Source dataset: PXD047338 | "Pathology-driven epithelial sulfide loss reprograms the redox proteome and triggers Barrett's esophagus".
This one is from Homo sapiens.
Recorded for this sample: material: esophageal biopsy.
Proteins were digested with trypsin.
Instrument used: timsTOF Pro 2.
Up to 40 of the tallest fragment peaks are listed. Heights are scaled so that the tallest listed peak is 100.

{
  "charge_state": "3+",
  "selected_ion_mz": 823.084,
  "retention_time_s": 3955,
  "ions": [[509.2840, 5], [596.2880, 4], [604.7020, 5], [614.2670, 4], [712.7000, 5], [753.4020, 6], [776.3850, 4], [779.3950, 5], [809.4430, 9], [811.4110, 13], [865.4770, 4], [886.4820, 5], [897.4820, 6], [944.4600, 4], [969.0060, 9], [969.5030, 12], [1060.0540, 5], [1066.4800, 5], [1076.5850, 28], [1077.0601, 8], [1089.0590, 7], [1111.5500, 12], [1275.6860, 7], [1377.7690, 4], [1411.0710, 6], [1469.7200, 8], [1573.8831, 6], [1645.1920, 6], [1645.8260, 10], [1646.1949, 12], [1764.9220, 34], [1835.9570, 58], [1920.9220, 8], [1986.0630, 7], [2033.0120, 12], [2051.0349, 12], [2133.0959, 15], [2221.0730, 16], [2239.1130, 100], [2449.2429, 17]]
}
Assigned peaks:
2239.1130 → y19
1835.9570 → y15
1764.9220 → y14
2221.0730 → y19-H2O
2051.0349 → y17
2033.0120 → y17-H2O
969.5030 → y16(2+) 13C
1111.5500 → y19-NH3(2+)
809.4430 → y13(2+)
969.0060 → y16(2+)
1275.6860 → y10
509.2840 → y8(2+)
614.2670 → b6-H2O
Peptide call: EVSTNTAM[Oxidation]IQTSK[Carbamyl]TEITELRR (0.30)
Precursor neutral mass: 2466.230 Da